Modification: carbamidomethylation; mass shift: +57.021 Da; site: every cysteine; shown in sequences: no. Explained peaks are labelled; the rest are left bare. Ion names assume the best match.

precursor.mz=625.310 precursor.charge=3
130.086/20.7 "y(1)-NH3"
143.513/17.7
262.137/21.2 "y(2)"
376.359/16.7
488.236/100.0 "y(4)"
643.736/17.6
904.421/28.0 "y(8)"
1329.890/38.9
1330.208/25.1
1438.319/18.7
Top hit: DGTGGIWIAVSDTLPEDK
P(correct): 60%
Could also be: another sequence or form, probability 40%

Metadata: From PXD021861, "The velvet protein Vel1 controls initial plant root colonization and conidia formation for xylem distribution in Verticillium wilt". The sample derives from Verticillium dahliae JR2. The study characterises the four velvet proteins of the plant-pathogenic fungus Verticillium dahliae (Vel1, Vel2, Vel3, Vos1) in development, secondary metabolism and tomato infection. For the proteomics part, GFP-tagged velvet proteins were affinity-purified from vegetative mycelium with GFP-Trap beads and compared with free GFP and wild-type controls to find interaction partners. Digested with trypsin. The mass spectrometer used for acquisition was Q Exactive HF. These are deconvoluted peaks, so an ion of higher charge, the precursor included, can appear at its 1+ m/z.